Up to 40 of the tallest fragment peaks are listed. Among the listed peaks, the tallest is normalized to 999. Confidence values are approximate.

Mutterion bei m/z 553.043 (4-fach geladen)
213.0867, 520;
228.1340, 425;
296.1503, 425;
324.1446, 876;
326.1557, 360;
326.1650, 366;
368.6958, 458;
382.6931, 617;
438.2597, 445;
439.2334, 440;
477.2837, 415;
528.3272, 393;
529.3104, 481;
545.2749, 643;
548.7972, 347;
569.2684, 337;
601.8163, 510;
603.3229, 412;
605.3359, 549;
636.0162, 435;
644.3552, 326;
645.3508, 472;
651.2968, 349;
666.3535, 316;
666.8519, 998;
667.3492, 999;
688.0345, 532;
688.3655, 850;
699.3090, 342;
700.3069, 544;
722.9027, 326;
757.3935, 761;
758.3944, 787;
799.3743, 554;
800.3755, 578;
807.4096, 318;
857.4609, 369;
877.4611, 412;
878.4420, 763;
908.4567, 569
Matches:
1. ENRNHLLPDIVTCVQSSRK	99%
Mods: none
Theoretical neutral mass: 2208.1433 Da
Matched intensity: 41%
Backbone bonds with an ion: 10 of 18
From protein: Cancer-related nucleoside-triphosphatase (NTPCR, Q9BSD7)
Location: 172-190
Neutral mass: 2208.143 Da
Explained peaks: [(477.2837, "y4"), (605.3359, "y5 +Q"), (807.4096, "y7 +CV"), (908.4567, "y8 +T"), (666.8519, "y12++"), (651.2968, "b5"), (326.1557, "b5++"), (382.6931, "b6++ +L"), (877.4611, "b7 +L"), (439.2334, "b7++"), (545.2749, "b9++ +PD"), (601.8163, "b10++ +I"), (688.3655, "b18+++"), (548.7972, "precursor-NH3++++"), (667.3492, "y12++ isotope")]

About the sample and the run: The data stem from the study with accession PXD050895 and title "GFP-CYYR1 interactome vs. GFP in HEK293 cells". The sample under study is from Homo sapiens. GFP-Trap pull-down from transfected HEK293 lysates, on-bead trypsin/LysC digestion, C18 StageTip desalting; nanoLC (50 cm C18, 91 min gradient) on Q Exactive HF-X, data-dependent top-20 HCD, label-free quantification. Sample details: strain: HEK293; material: cell lysate; extract: GFP-Trap affinity pull-down. Peptides were produced with trypsin as the protease. Instrument and fragmentation method: Q Exactive HF-X, HCD.